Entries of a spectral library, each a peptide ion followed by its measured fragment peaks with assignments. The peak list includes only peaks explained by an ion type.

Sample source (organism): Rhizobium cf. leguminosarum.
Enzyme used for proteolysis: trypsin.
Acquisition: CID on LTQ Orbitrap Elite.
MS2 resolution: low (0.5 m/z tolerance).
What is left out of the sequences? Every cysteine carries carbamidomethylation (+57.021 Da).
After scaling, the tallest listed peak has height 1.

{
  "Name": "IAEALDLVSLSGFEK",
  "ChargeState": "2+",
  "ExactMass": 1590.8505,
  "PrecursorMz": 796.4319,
  "peakList": [[385.03, 0.052, "b4"], [423.16, 0.046, "y3"], [480.09, 0.428, "y4"], [481.16, 0.066, "y4 isotope"], [498.25, 0.089, "b5"], [567.16, 0.580, "y5"], [568.19, 0.122, "y5 isotope"], [613.19, 0.224, "b6"], [680.28, 0.308, "y6"], [681.21, 0.117, "y6 isotope"], [726.30, 0.251, "b7"], [767.28, 1.000, "y7"], [768.25, 0.231, "y7 isotope"], [787.16, 0.089, "prec-H2O++"], [807.29, 0.076, "b8-H2O"], [825.44, 0.475, "b8"], [826.30, 0.097, "b8 isotope"], [866.37, 0.423, "y8"], [867.37, 0.193, "y8 isotope"], [894.36, 0.188, "b9-H2O"], [912.46, 0.104, "b9"], [979.39, 0.276, "y9"], [1007.42, 0.242, "b10-H2O"], [1008.24, 0.071, "b10-H2O isotope"], [1025.53, 0.152, "b10"], [1076.55, 0.075, "y10-H2O"], [1094.51, 0.536, "y10"], [1095.54, 0.155, "y10 isotope"], [1112.59, 0.210, "b11"], [1113.43, 0.084, "b11 isotope"], [1207.56, 0.183, "y11"], [1208.63, 0.069, "y11 isotope"], [1278.63, 0.058, "y12"], [1407.73, 0.048, "y13"], [1427.66, 0.050, "b14-H2O"], [1445.70, 0.095, "b14"]]
}
Confidence in the match: confident

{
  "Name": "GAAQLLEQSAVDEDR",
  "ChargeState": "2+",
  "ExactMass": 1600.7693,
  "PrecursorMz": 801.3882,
  "peakList": [[289.94, 0.111, "y2"], [402.11, 0.112, "y3-NH3"], [418.94, 0.122, "y3"], [441.10, 0.216, "b5"], [534.03, 0.945, "y4"], [535.09, 0.125, "y4 isotope"], [537.10, 0.104, "b6-NH3"], [554.16, 0.276, "b6"], [633.15, 0.384, "y5"], [634.12, 0.071, "y5 isotope"], [665.20, 0.111, "b7-H2O"], [683.19, 0.270, "b7"], [684.24, 0.073, "b7 isotope"], [701.83, 0.136, "y12++"], [704.16, 0.475, "y6"], [705.25, 0.136, "y6 isotope"], [737.18, 0.137, "y13++"], [791.26, 0.667, "y7"], [792.20, 0.741, "prec-H2O++"], [811.28, 0.097, "b8"], [880.25, 0.092, "b9-H2O"], [898.27, 0.197, "b9"], [899.27, 0.077, "b9 isotope"], [901.23, 0.078, "y8-H2O"], [919.20, 0.534, "y8"], [920.21, 0.126, "y8 isotope"], [952.36, 0.073, "b10-NH3"], [969.23, 0.199, "b10"], [1030.27, 0.185, "y9-H2O"], [1048.29, 1.000, "y9"], [1049.23, 0.288, "y9 isotope"], [1068.38, 0.554, "b11"], [1069.32, 0.265, "b11 isotope"], [1161.37, 0.622, "y10"], [1162.37, 0.270, "y10 isotope"], [1183.37, 0.121, "b12"], [1274.47, 0.203, "y11"], [1275.54, 0.106, "y11 isotope"], [1312.47, 0.097, "b13"]]
}
Confidence in the match: confident